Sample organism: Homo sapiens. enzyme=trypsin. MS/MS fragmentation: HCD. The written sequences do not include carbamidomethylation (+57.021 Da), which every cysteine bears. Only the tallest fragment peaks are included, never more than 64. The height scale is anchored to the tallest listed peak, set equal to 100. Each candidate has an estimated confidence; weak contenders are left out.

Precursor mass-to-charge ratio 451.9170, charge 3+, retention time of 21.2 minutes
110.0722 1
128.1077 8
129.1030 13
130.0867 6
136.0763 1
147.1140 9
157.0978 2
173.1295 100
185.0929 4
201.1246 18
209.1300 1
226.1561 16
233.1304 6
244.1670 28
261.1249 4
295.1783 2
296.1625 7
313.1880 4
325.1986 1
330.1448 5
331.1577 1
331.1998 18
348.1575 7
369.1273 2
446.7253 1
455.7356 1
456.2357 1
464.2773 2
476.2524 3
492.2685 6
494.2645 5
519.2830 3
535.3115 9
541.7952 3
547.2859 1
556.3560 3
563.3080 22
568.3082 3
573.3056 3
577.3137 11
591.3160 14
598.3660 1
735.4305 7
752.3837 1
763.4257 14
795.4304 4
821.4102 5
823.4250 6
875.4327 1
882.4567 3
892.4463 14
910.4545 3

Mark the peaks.
147.1140: y1 +K
244.1670: y2 +P
331.1998: y3 +S
494.2645: y4 +Y
591.3160: y5 +P
296.1625: y5++
541.7952: y9++
577.3137: y10++ +A
201.1246: b2 +SI
763.4257: b7
129.1030: y1-H2O
130.0867: y1-NH3
226.1561: y2-H2O
313.1880: y3-H2O
157.0978: y3-H2O++
476.2524: y4-H2O
573.3056: y5-H2O
568.3082: y10-H2O++
173.1295: a2
735.4305: a7
185.0929: internal SP
233.1304: internal PY-CO
261.1249: internal PY
325.1986: internal APR
330.1448: internal PYS-H2O
348.1575: internal PYS
492.2685: internal PRTH
752.3837: internal PRTHPY
110.0722: H immonium
136.0763: Y immonium

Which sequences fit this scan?
  SIAPRTHPYSPK (confident)

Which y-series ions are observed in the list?
y1, y2, y3, y4, y5, y9 and y10.

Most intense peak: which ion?
The ion observed at m/z 173.1295 is a2. It represents the first 2 residues (SI), charge 1+, minus CO.

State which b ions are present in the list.
b2 and b7.

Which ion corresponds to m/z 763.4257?
What appears at m/z 763.4257 is b7, namely the first 7 residues (SIAPRTH), charge 1+.